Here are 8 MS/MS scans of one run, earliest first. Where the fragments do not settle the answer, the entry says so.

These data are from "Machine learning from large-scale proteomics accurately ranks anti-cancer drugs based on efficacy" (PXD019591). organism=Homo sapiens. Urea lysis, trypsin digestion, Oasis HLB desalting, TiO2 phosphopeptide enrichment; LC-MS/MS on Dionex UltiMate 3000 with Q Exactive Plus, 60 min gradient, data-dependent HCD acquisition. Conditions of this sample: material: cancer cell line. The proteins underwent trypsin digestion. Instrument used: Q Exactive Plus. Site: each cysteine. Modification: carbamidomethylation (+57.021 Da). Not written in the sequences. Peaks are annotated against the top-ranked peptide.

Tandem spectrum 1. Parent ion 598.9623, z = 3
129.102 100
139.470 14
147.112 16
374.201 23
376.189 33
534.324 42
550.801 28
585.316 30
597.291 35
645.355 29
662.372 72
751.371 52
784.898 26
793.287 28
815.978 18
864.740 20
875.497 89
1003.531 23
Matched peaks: 147.112 -> y1 +K; 534.324 -> y5; 662.372 -> y6 +Q; 875.497 -> y9 +GGV; 1003.531 -> y11 +GA; 550.801 -> y12^2 +P; 374.201 -> b4; 129.102 -> y1-H2O; 645.355 -> y6-NH3; 585.316 -> y13-H3PO4^2; 784.898 -> y18-H3PO4^2; 597.291 -> b7-H3PO4; 751.371 -> b9-H3PO4; 376.189 -> b9-H3PO4^2
Potential peptides: {"KTGSPGS(+79.97)PGAGGVQSTAKK": "highly likely"}

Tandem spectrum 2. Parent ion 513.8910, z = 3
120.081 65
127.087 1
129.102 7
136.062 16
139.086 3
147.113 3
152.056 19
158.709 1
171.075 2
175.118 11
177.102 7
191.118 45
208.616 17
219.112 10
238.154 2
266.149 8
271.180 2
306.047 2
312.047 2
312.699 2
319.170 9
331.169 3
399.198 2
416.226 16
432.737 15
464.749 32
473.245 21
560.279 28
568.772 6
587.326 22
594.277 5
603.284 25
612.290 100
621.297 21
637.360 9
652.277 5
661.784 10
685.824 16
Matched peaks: 175.118 -> y1 +R; 319.170 -> y3 +GS; 416.226 -> y4 +P; 208.616 -> y4^2; 473.245 -> y5 +G; 560.279 -> y6 +S; 331.169 -> y7^2 +T; 219.112 -> b2 +AF; 399.198 -> y4-NH3; 568.772 -> y11-H3PO4^2; 612.290 -> y12-H3PO4^2; 652.277 -> y12-H2O^2; 685.824 -> y13-H3PO4^2; 191.118 -> a2; 120.081 -> Imm-F
Potential peptides: {"AFSSRS(+79.97)YTSGPGSR": "about even", "AFSS(+79.97)RSYTSGPGSR": "less likely", "AFSSRSYT(+79.97)SGPGSR": "less likely"}
The site of the modification is ambiguous.

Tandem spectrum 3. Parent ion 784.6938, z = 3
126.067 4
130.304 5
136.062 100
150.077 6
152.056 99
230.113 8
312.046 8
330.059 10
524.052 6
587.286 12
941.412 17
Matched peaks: 587.286 -> y7; 941.412 -> y22^2; 230.113 -> b3 +SAA
Potential peptides: {"SAAAGLGGGGSRSSPGSVAAS(+79.97)PSGGGGR": "less likely", "SAAAGLGGGGSRSS(+79.97)PGSVAASPSGGGGR": "less likely"}
The site of the modification is ambiguous.

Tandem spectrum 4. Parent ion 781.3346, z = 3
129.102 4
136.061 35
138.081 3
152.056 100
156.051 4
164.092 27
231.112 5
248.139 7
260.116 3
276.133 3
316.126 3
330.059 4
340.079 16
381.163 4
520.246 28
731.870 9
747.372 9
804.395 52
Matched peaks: 520.246 -> y6; 747.372 -> y9 +GGI; 804.395 -> y10 +G; 276.133 -> b2 +QF; 248.139 -> a2
Potential peptides: {"QFTS(+79.97)SSSMKGSCGIGGGIGGGSSR": "less likely", "QFTSS(+79.97)SSMKGSCGIGGGIGGGSSR": "less likely", "QFTSSSSMKGS(+79.97)CGIGGGIGGGSSR": "less likely", "QFTSSS(+79.97)SMKGSCGIGGGIGGGSSR": "less likely"}
The site of the modification is ambiguous.

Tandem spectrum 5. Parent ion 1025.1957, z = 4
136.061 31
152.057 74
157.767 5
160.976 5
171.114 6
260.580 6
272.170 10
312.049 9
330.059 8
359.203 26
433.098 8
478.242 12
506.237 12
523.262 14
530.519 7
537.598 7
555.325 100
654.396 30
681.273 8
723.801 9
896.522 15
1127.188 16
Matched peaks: 359.203 -> y3 +PSR; 555.325 -> y5 +PV; 654.396 -> y6 +V; 896.522 -> y8 +LE; 523.262 -> b5; 506.237 -> b5-NH3; 171.114 -> internal-LG
Potential peptides: {"QSLGHPPPEPGPDRVADAKGDS(+79.97)ES(+79.97)EEDEDLEVPVPSR": "about even"}

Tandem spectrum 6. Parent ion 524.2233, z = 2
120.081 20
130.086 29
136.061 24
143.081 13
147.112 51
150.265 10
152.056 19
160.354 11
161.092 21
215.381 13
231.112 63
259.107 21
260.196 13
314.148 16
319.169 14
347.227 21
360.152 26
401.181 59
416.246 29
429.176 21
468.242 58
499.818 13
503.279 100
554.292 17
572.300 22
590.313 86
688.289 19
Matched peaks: 147.112 -> y1 +K; 260.196 -> y2 +I; 347.227 -> y3 +S; 688.289 -> y6 +SSS(+79.97); 259.107 -> b2 +(-17.03)-QF; 360.152 -> b3 +T; 130.086 -> y1-NH3; 416.246 -> y4-H3PO4; 503.279 -> y5-H3PO4; 590.313 -> y6-H3PO4; 429.176 -> b4-H2O; 231.112 -> a2; 120.081 -> Imm-F
Potential peptides: {"(-17.03)-QFTSSS(+79.97)SIK": "more likely than not", "(-17.03)-QFTSS(+79.97)SSIK": "less likely", "(-17.03)-QFTS(+79.97)SSSIK": "less likely"}
The site of the modification is ambiguous.

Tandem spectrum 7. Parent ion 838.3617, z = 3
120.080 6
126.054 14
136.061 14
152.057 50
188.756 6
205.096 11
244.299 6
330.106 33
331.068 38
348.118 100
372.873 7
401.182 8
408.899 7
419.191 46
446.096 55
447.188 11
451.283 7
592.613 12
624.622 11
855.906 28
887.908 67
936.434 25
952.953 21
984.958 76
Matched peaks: 887.908 -> y15^2; 936.434 -> y16^2 +P; 984.958 -> y17^2 +P; 331.068 -> b2 +S(+79.97)Y; 446.096 -> b3 +D; 855.906 -> y15-CH4SO^2; 348.118 -> b3-H3PO4; 447.188 -> b4-H3PO4; 120.080 -> Imm-F
Potential peptides: {"S(+79.97)YDVPPPPM(+15.99)EPDHPFYSNISK": "more likely than not", "SY(+79.97)DVPPPPM(+15.99)EPDHPFYSNISK": "less likely"}
The site of the modification is ambiguous.

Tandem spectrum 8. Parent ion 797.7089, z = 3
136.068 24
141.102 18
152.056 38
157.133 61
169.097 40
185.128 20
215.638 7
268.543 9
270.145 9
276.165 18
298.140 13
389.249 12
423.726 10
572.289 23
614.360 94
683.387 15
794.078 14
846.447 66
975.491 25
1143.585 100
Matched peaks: 276.165 -> y2 +TR; 389.249 -> y3 +L; 614.360 -> y5 +PQ; 185.128 -> b2 +AI; 683.387 -> y6-H3PO4; 846.447 -> y7-H3PO4; 423.726 -> y7-H3PO4^2; 975.491 -> y8-H3PO4; 1143.585 -> y10-H3PO4; 572.289 -> y10-H3PO4^2; 157.133 -> a2; 141.102 -> internal-PA-CO; 169.097 -> internal-PA; 270.145 -> internal-TPA; 298.140 -> internal-PAE
Potential peptides: {"AILGSYDSELTPAEYS(+79.97)PQLTR": "highly likely"}